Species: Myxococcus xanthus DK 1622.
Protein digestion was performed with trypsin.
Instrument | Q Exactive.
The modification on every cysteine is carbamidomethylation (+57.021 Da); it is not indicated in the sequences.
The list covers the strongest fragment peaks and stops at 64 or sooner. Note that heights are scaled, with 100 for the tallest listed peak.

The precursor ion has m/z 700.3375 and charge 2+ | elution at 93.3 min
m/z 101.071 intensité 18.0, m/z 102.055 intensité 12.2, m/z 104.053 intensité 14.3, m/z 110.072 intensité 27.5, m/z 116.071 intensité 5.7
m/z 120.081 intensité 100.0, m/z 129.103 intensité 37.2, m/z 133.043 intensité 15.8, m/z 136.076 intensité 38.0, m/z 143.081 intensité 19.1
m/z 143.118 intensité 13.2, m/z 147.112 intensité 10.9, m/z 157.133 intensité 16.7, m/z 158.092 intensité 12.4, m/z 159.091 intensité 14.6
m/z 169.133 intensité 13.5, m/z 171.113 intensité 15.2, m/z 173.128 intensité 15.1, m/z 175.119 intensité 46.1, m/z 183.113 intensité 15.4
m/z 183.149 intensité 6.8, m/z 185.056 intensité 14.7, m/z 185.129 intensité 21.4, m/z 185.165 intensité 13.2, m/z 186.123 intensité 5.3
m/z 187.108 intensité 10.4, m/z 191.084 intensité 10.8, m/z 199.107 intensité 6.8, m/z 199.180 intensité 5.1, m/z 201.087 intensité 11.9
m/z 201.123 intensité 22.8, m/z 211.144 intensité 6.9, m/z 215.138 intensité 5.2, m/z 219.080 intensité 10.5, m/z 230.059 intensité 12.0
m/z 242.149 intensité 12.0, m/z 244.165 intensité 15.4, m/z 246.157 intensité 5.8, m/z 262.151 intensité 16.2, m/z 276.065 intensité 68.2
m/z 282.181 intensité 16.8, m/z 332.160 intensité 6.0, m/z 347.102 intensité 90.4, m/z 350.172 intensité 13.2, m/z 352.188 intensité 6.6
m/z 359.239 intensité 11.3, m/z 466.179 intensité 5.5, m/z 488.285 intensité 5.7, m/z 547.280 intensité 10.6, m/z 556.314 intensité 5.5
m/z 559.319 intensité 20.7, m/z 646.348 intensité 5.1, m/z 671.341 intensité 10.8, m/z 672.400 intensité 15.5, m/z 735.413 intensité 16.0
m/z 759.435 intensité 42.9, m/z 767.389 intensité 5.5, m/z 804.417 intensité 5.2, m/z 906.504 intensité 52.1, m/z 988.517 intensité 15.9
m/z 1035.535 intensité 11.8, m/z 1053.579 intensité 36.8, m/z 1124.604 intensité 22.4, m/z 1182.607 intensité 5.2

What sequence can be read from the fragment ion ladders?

Neutral precursor mass: 1398.660 Da, from m/z 700.3375 at charge 2+.

y ladder, starting at 19.018 for water plus a proton, read from the C-terminus:
y1 175.119: +156.101 = R
y2 246.157: +71.038 = A
y3 359.239: +113.082 = L/I
y4 488.285: +129.046 = E
y5 559.319: +71.034 = A
y6 672.400: +113.081 = L/I
y7 759.435: +87.035 = S
y8 906.504: +147.069 = F
y9 1053.579: +147.075 = F
y10 1124.604: +71.025 = A
Remainder from the last y ion to MH+: 275.06 = possibly C(+57.02) + D (order not shown)

Series: b; read from: N-terminus; start: a proton (1.007):
b2 276.065: +275.058 = possibly C(+57.02) + D (order not shown)
b3 347.102: +71.037 = A

What the steps support is <gap 275.058>AFFSLAELAR; they leave the rest open. Any L could be I.

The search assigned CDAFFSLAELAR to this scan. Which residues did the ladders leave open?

C[Carbamidomethyl]D accounts for the 275.058 gap (calc. 275.058).
The peptide's calculated mass is 1398.660 Da.

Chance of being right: 0.99
Ion assignments: F immonium (120.081), b3 (347.102), b2 (276.065), y8 (906.504), y1 (175.119), y7 (759.435), y9 (1053.579), int(SL) (201.123), y10 (1124.604), int(LA) (185.129), y5 (559.319), int(LA-CO) (157.133), a1 (133.043), y6 (672.400), int(SL-H2O) (183.113), int(SL-CO) (173.128), y1-NH3 (158.092), E immonium (102.055), int(AE) (201.087), y3 (359.239), y2 (246.157), y4 (488.285)